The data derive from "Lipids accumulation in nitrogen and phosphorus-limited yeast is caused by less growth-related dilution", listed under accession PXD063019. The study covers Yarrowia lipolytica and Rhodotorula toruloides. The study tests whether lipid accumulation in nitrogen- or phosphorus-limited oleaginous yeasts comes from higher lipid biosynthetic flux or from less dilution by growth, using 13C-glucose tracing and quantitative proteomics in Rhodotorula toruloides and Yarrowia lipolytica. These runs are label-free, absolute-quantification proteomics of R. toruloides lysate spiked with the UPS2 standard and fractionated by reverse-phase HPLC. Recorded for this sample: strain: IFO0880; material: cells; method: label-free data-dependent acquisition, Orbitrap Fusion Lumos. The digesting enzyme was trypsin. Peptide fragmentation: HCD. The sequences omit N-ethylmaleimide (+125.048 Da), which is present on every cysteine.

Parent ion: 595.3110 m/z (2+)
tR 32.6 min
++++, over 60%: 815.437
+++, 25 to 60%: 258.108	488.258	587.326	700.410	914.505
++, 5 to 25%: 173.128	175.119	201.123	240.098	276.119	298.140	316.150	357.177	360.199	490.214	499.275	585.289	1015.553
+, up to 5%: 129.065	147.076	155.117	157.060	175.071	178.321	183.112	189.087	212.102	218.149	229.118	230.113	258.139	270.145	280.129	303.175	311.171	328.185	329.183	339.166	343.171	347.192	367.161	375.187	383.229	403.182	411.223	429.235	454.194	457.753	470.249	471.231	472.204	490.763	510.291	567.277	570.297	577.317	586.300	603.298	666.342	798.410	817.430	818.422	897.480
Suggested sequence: SSTVDIVQGQR, confident
Theoretical neutral mass: 1188.6099 Da
Error: -2.0 ppm
Explained intensity: 87%
Residues the ladder does not order: none
Annotation:
a2: 147.076
b2-H2O: 157.060
internal TV-CO: 173.128
b2: 175.071
y1: 175.119
internal TV-H2O: 183.112
internal ST: 189.087
internal TV: 201.123
internal DI: 229.118
b3-H2O: 258.108
b3: 276.119
internal TVD-H2O: 298.140
y2: 303.175
internal TVD: 316.150
internal VDI: 328.185
y3-NH3: 343.171
a4: 347.192
b4-H2O: 357.177
y3: 360.199
b4: 375.187
internal STVD: 403.182
internal TVDI: 429.235
y8++: 457.753
y4-H2O: 470.249
y4-NH3: 471.231
b5-H2O: 472.204
y4: 488.258
b5: 490.214
y9-H2O++: 499.275
y5-NH3: 570.297
b6-H2O: 585.289
y5: 587.326
b6: 603.298
y6: 700.410
y7-NH3: 798.410
y7: 815.437
y8-NH3: 897.480
y8: 914.505
y9: 1015.553